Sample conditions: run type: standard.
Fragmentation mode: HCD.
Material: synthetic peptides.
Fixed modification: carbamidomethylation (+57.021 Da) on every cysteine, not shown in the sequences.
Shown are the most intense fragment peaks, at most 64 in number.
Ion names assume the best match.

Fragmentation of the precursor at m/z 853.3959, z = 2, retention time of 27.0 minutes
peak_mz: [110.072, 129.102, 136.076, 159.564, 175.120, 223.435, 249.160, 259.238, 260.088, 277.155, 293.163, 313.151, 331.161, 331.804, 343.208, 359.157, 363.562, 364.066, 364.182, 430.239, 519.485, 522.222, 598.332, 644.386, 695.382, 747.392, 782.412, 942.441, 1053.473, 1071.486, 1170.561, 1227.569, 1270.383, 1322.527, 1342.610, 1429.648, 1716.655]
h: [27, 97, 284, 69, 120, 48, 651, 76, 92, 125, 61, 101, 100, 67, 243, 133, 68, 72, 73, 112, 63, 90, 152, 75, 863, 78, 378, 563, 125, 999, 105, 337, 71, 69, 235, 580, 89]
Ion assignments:
- 136.076: imm. Y
- 175.120: y1
- 249.160: a2
- 260.088: SDG internal
- 277.155: b2
- 343.208: y3
- 359.157: SDGV internal
- 364.182: b3
- 430.239: y4
- 598.332: y6
- 695.382: y7
- 782.412: y8
- 942.441: y9
- 1053.473: y10-18
- 1071.486: y10
- 1170.561: y11
- 1227.569: y12
- 1342.610: y13
- 1429.648: y14
Matches:
- YISDGVECSPPASPAR | 99%
Modified residues: only the fixed ones | Formula: C72H112N20O26S | Explained intensity: 82%